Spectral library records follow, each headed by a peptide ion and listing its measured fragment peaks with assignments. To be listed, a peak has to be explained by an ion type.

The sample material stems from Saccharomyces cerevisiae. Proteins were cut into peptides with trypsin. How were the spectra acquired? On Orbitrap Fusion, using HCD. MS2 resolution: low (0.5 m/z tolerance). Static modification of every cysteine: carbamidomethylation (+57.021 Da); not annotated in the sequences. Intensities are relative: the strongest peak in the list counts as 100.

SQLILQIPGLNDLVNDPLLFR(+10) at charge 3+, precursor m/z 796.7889
185.10 = 16 [y_1]
199.13 = 10 [b_2-NH3]
216.11 = 39 [b_2]
328.27 = 10 [y_5++]
329.11 = 54 [b_3]
332.13 = 14 [y_2]
424.18 = 5 [b_4-H2O]
442.23 = 28 [b_4]
443.17 = 10 [b_4 isotope]
445.21 = 7 [y_3]
537.30 = 6 [b_5-H2O]
555.31 = 14 [b_5]
556.27 = 6 [b_5 isotope]
655.41 = 100 [y_5]
656.32 = 35 [y_5 isotope]
665.39 = 6 [b_6-H2O]
666.42 = 8 [b_6-NH3]
683.34 = 21 [b_6]
684.33 = 8 [b_6 isotope]
770.41 = 11 [y_6]
771.39 = 7 [y_6 isotope]
779.46 = 8 [b_7-NH3]
853.68 = 12 [y_15++]
884.45 = 59 [y_7]
885.44 = 29 [y_7 isotope]
983.52 = 41 [y_8]
984.48 = 21 [y_8 isotope]
1096.62 = 8 [y_9]
1097.54 = 6 [y_9 isotope]
Certainty: 99%

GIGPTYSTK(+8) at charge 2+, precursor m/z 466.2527
136.07 = 22 [Y immonium]
137.06 = 23 [y_1-H2O]
143.06 = 100 [a_2]
155.03 = 15 [y_1]
171.05 = 21 [b_2]
210.04 = 6 [b_3-H2O]
228.09 = 7 [b_3]
256.08 = 11 [y_2]
343.12 = 13 [y_3]
352.79 = 19 [y_6++]
381.26 = 8 [y_7++]
457.45 = 27 [prec-H2O++]
506.24 = 19 [y_4]
507.28 = 6 [y_4 isotope]
571.25 = 6 [b_6-H2O]
590.28 = 5 [y_5-NH3]
607.26 = 21 [y_5]
686.27 = 8 [y_6-H2O]
704.32 = 13 [y_6]
743.30 = 6 [y_7-H2O]
761.37 = 58 [y_7]
762.38 = 29 [y_7 isotope]
Certainty: 99%

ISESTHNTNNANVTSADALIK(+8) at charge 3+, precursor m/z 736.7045
155.05 = 13 [y_1]
173.11 = 18 [a_2]
183.12 = 17 [b_2-H2O]
201.05 = 22 [b_2]
268.18 = 11 [y_2]
452.37 = 18 [y_4]
549.85 = 33 [b_10++]
567.42 = 10 [y_5]
585.48 = 43 [b_11++]
638.35 = 23 [y_6]
642.36 = 20 [b_12++]
725.45 = 51 [y_7]
726.34 = 20 [y_7 isotope]
826.44 = 100 [y_8]
827.46 = 46 [y_8 isotope]
870.31 = 8 [b_8]
925.56 = 26 [y_9]
926.54 = 14 [y_9 isotope]
984.39 = 10 [b_9]
1004.63 = 8 [y_19++]
1039.64 = 43 [y_10]
1040.58 = 27 [y_10 isotope]
Certainty: 99%

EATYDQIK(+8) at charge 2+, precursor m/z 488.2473
136.05 = 71 [Y immonium]
155.09 = 67 [y_1]
173.04 = 40 [a_2]
183.11 = 22 [b_2-H2O]
201.06 = 15 [b_2]
250.11 = 4 [y_2-H2O]
256.10 = 6 [y_4++]
268.18 = 24 [y_2]
284.12 = 19 [b_3-H2O]
337.62 = 12 [y_5++]
378.21 = 12 [y_3-H2O]
379.23 = 21 [y_3-NH3 or y_6-H2O++]
388.30 = 15 [y_6++]
396.24 = 16 [y_3]
397.17 = 5 [y_3 isotope]
447.14 = 6 [b_4-H2O]
493.18 = 4 [y_4-H2O]
494.26 = 7 [y_4-NH3]
511.21 = 100 [y_4]
512.20 = 23 [y_4 isotope]
562.15 = 4 [b_5-H2O]
657.28 = 5 [y_5-NH3]
674.30 = 78 [y_5]
675.30 = 26 [y_5 isotope]
775.39 = 44 [y_6]
776.38 = 19 [y_6 isotope]
846.39 = 6 [y_7]
Certainty: 99%

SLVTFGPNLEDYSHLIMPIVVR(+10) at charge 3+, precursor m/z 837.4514
120.06 = 40 [F immonium]
136.04 = 17 [Y immonium]
173.07 = 54 [a_2]
185.12 = 24 [y_1]
201.05 = 72 [b_2]
284.13 = 15 [y_2]
300.10 = 20 [b_3]
383.22 = 18 [y_3]
401.27 = 18 [b_4]
593.28 = 32 [y_5]
594.41 = 9 [y_5 isotope]
724.39 = 27 [y_6]
725.26 = 11 [y_6 isotope]
828.47 = 9 [b_15-H2O++]
847.97 = 14 [y_14++]
950.63 = 14 [y_8]
953.76 = 49 [y_16++]
982.22 = 100 [y_17++]
1055.71 = 45 [y_18++]
1087.55 = 11 [y_9]
1106.26 = 54 [y_19++]
Certainty: 99%